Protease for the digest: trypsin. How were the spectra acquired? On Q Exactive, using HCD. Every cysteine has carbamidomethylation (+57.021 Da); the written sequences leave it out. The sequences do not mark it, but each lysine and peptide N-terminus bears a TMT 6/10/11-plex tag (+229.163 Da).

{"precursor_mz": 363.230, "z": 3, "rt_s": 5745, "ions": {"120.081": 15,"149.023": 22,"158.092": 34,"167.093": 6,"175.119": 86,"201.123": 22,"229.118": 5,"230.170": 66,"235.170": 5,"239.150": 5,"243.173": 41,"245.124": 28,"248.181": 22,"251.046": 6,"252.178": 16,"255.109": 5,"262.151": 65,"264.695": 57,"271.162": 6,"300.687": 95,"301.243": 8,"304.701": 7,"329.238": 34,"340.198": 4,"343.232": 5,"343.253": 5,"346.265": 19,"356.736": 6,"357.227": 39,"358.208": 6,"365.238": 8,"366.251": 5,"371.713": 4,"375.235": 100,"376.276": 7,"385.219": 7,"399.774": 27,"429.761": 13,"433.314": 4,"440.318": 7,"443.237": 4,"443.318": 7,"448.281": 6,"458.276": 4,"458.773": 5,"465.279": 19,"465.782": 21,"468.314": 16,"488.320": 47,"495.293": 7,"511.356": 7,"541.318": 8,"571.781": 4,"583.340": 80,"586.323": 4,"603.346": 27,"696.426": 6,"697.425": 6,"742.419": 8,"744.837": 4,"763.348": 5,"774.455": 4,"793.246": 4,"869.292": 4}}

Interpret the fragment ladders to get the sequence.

The 3+ precursor ion, m/z 363.230, has neutral mass 1086.668 Da.

y series, C-terminal residue first, counted from water plus a proton (19.018):
y1 175.119: +156.101 = R
y2 262.151: +87.032 = S
y3 375.235: +113.084 = L/I
y4 488.320: +113.085 = L/I
y5 603.346: +115.026 = D
End of the y ladder to MH+: 484.33 = possibly R + V, after taking off the terminal +229.16

That gives <gap 484.33>DLLSR; these steps do not settle the rest. Leu and Ile weigh the same, so both are written L.

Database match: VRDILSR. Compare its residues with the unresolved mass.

The gap of 484.33 is (tmt)-VR, calculated 484.332.
The whole peptide comes to 1086.671 Da, against 1086.668 measured.

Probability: 0.99
Fragment annotation: y1+ 175.119, y2+ 262.151, y3+ 375.235, y4+ 488.320, y5+ 603.346, b1+ 329.238, b2++ 243.173, b3++ 300.687, b4++ 357.227, y1-NH3+ 158.092, y2-NH3+ 245.124, y3-NH3+ 358.208, y5-NH3+ 586.323, y6-NH3+ 742.419, y6-NH3++ 371.713, b2-NH3+ 468.314, b3-NH3+ 583.340, b4-NH3+ 696.426, b6-H2O++ 448.281, a1+ 301.243, internal-LS 201.123, internal-DI 229.118, internal-RDI 385.219, intact tag 230.170